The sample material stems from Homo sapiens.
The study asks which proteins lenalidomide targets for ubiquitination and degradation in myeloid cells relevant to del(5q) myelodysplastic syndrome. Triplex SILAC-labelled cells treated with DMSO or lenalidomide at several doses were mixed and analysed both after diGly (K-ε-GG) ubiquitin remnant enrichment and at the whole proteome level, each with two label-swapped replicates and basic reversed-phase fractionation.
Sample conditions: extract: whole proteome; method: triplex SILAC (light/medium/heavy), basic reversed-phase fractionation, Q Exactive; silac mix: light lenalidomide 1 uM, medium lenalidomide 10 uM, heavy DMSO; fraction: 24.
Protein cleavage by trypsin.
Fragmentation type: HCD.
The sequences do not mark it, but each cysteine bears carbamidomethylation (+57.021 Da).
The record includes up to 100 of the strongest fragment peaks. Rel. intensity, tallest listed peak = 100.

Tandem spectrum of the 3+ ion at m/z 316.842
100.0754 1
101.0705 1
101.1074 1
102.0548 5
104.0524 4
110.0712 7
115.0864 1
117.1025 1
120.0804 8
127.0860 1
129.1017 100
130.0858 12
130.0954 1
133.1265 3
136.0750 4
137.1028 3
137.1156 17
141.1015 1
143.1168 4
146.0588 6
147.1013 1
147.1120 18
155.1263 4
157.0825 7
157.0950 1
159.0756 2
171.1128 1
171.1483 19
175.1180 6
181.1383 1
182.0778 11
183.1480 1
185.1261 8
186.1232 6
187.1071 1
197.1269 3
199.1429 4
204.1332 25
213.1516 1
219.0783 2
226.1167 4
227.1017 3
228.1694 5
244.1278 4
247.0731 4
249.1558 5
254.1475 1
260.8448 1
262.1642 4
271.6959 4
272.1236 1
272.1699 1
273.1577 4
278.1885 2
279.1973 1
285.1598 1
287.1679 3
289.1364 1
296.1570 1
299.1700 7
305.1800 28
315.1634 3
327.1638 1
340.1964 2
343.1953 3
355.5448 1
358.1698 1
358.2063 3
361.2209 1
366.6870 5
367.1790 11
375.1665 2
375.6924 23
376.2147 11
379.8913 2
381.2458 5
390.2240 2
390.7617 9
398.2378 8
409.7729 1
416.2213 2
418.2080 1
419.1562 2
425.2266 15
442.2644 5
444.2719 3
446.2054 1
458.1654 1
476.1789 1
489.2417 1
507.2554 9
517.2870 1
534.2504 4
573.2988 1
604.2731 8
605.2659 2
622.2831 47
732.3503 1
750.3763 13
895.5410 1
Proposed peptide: VVKDMATGK
Assignment confidence: 99%
Intensity explained: 66%
Residues whose order the peaks leave open: none
Annotated peaks:
y(1): 147.1120
y(2): 204.1332
y(3): 305.1800
y(4): 376.2147
y(5): 507.2554
y(6): 622.2831
y(7): 750.3763
y(7)++: 375.6924
y(8)++: 425.2266
b(2): 199.1429
b(4): 442.2644
b(5): 573.2988
y(1)-H2O: 129.1017
y(1)-NH3: 130.0858
y(2)-H2O: 186.1232
y(2)-NH3: 187.1071
y(3)-H2O: 287.1679
y(4)-H2O: 358.2063
y(5)-H2O: 489.2417
y(6)-H2O: 604.2731
y(7)-H2O++: 366.6870
y(7)-NH3++: 367.1790
y(8)-H2O++: 416.2213
a(2): 171.1483
internal TG: 159.0756
internal DM-CO: 219.0783
internal VK: 228.1694
internal KD: 244.1278
internal DM: 247.0731
internal VKD: 343.1953
internal KDM: 375.1665
internal DMAT: 419.1562
internal KDMA: 446.2054
immonium K: 101.1074
immonium M: 104.0524